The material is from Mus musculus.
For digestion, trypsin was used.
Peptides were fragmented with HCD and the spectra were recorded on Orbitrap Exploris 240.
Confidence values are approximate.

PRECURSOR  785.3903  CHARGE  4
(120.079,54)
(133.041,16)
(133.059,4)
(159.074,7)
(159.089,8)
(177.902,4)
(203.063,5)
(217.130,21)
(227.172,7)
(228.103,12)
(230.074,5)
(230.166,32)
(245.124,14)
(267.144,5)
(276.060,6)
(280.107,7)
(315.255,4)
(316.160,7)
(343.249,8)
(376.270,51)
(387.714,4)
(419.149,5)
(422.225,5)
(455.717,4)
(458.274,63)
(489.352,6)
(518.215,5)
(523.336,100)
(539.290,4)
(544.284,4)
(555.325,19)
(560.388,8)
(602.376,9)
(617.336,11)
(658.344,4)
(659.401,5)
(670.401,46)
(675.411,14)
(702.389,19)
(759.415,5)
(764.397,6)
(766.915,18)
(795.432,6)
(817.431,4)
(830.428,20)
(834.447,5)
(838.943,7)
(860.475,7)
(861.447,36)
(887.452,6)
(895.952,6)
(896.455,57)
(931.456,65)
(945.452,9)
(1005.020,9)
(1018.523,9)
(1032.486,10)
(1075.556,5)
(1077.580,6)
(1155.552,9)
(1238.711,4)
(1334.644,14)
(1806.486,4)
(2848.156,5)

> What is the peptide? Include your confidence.
[TMT6plex]-IDPFGGDPFK[TMT6plex]GSDPFASDC[Carbamidomethyl]FFK[TMT6plex]
Confidence: 0.99

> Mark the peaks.
120.079,immonium F
133.041,immonium C(cam)
159.074,internal AS
203.063,internal SD
217.130,internal PF-CO
230.074,internal GGD
230.166,intact tag
245.124,internal PF
276.060,internal DC[Carbamidomethyl]
315.255,a1+
316.160,internal PFA
343.249,b1+
376.270,y1+
458.274,b2+
518.215,internal PFASD
523.336,y2+
555.325,b3+
602.376,internal PFK[TMT6plex]
617.336,internal K[TMT6plex]GSD
659.401,internal PFK[TMT6plex]G
670.401,y3+
702.389,b4+
759.415,b5+
766.915,b10++
795.432,b11++
830.428,y4+
838.943,b12++
861.447,internal PFK[TMT6plex]GSD
887.452,b13-H2O++
896.455,b13++
931.456,b7+
945.452,y5+
1018.523,b15++
1032.486,y6+

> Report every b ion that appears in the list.
b1, b2, b3, b4, b5, b7, b10, b11, b12, b13 and b15.

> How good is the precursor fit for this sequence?
A theoretical m/z of 785.4017 puts the error at -14.5 ppm.

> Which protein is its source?
Epidermal growth factor receptor substrate 15 (Eps15, P42567), residues 639 to 660.

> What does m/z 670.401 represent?
You are looking at y3+ at m/z 670.401, which corresponds to the last 3 residues (FFK), charge 1+.